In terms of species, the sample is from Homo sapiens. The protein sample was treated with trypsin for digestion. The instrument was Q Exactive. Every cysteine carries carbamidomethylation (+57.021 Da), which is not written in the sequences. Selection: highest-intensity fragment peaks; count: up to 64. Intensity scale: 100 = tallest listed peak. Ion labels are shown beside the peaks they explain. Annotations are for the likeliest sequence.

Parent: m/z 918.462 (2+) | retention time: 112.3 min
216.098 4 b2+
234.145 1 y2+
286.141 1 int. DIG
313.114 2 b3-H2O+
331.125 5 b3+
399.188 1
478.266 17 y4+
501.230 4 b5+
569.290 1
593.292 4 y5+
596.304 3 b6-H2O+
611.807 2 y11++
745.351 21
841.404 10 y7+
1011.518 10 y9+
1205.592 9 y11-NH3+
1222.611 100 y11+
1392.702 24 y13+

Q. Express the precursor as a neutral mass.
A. That works out to 1834.909 Da: (m/z − 1.00728) × 2.

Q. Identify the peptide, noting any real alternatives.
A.
#1 NTDIGLPNGLTFDPFSK, probability 99%